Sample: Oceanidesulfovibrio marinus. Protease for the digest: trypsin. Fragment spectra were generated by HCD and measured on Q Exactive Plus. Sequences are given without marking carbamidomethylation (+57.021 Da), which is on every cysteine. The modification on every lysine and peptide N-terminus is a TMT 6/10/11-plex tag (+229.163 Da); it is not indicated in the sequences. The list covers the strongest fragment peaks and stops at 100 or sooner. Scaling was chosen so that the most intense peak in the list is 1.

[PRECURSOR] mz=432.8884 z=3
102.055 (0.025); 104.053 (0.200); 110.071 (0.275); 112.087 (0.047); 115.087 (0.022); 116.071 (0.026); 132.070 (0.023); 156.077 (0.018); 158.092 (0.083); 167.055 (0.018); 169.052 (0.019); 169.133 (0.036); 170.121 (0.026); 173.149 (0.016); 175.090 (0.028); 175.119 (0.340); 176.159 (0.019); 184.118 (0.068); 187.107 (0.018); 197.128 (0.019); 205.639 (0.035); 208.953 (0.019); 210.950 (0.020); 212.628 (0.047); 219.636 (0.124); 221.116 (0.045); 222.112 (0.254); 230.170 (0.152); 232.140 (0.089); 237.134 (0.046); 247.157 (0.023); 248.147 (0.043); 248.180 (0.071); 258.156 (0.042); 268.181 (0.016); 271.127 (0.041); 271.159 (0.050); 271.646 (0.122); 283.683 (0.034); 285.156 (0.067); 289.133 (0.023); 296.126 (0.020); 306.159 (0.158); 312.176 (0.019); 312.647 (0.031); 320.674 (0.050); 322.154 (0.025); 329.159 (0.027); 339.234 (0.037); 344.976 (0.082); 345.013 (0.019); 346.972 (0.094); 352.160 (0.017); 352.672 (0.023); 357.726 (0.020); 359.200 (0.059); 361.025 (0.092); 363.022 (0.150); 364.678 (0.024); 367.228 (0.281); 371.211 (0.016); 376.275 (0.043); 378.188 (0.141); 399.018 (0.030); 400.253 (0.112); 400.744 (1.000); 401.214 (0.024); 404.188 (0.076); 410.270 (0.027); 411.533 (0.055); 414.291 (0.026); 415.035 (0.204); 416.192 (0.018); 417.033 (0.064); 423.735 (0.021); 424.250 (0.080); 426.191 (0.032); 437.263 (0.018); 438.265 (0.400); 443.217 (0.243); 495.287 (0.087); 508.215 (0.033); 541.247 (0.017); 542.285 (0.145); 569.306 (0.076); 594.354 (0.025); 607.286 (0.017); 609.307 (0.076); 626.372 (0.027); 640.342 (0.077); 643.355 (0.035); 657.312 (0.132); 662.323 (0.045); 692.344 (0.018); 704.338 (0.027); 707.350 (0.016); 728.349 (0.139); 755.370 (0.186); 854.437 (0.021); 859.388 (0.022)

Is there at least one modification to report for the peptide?
No reportable modification.

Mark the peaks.
175.12: y1, 306.16: y2, 443.22: y3, 222.11: y3 2+, 542.29: y4, 271.65: y4 2+, 657.31: y5, 329.16: y5 2+, 728.35: y6, 364.68: y6 2+, 859.39: y7, 367.23: b1, 184.12: b1 2+, 438.27: b2, 219.64: b2 2+, 569.31: b3, 285.16: b3 2+, 640.34: b4, 320.67: b4 2+, 755.37: b5, 378.19: b5 2+, 854.44: b6, 158.09: y1-NH3, 289.13: y2-NH3, 426.19: y3-NH3, 339.23: a1, 410.27: a2, 237.13: int(VH), 352.16: int(DVH), 104.05: imm(M), 110.07: imm(H), 112.09: imm(R-NH3), 230.17: whole tag

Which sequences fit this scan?
HAMADVHMR (prob. 0.99)
Probably co-isolated: GHAVPVADM[Oxidation]R [z=3] - 322.15: y2, 424.25: b2, 495.29: b3, 508.22: y4, 594.35: b4, 607.29: y5, 704.34: y6